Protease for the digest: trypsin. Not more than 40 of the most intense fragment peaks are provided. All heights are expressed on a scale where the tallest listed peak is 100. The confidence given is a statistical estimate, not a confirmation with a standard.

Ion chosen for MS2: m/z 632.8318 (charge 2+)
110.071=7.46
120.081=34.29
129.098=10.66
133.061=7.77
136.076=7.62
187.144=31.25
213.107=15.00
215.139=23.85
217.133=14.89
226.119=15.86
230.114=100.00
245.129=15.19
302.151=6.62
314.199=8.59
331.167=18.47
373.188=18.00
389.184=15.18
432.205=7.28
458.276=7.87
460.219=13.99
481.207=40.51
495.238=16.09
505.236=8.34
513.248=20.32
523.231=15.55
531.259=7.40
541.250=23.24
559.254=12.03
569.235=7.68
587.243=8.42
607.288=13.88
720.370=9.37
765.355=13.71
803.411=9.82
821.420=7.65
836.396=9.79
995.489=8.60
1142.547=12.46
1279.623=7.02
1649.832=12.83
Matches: {"TLPQYAFITPN": "very high"}
Calculated monoisotopic mass: 1263.6499 Da; Precursor mass error: -0.7 ppm; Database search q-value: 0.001; Neutral mass: 1263.649 Da
Fragment assignments: 230.114 y2, 120.081 Imm-F, 187.144 a2, 215.139 b2, 389.184 PQY internal, 460.219 PQYA internal, 607.288 PQYAF internal, 803.411 b7-H2O, 720.370 PQYAFI internal, 133.061 y1, 821.420 b7, 136.076 Imm-Y